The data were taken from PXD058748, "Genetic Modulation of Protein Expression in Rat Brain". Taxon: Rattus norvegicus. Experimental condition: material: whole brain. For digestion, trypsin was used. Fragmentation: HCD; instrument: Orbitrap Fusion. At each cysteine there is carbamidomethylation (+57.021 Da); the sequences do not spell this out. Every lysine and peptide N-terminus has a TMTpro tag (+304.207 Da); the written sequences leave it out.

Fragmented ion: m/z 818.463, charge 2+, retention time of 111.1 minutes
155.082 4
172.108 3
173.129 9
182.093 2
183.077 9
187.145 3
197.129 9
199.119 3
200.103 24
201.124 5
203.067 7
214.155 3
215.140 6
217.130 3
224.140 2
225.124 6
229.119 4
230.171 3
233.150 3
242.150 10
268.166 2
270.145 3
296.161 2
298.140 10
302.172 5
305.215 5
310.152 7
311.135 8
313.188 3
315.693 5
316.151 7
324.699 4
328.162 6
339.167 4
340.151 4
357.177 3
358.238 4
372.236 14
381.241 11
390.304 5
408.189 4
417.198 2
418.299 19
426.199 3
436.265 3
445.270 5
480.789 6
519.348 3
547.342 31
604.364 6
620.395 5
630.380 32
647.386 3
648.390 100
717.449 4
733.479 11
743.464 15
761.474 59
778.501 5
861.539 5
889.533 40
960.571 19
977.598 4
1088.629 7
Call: LETIQAQLDSLT
Confidence in the match: 99%
Lower-ranked matches: n/a
PTMs: only the fixed ones; Share of listed intensity explained: 75%; Protein: COMM domain containing 10 (Commd10, Q68FS9); Residues: 232-243; Protein's organism: Rattus norvegicus
Peak labels:
- 172.108: int(QA-28)
- 173.129: int(SL-28)
- 200.103: int(QA)
- 201.124: int(SL)
- 203.067: int(DS)
- 214.155: int(IQ-28)
- 215.140: y2-18
- 229.119: int(LD)
- 233.150: y2
- 242.150: int(IQ)
- 298.140: int(LDS-18)
- 302.172: y3-18
- 305.215: whole tag
- 313.188: int(IQA)
- 316.151: int(LDS)
- 328.162: int(QAQ)
- 357.177: int(QLD)
- 390.304: a1
- 417.198: y4-18
- 418.299: b1
- 519.348: a2
- 547.342: b2
- 620.395: a3
- 630.380: b3-18
- 648.390: b3
- 733.479: a4
- 743.464: b4-18
- 761.474: b4
- 861.539: a5
- 889.533: b5
- 960.571: b6
- 1088.629: b7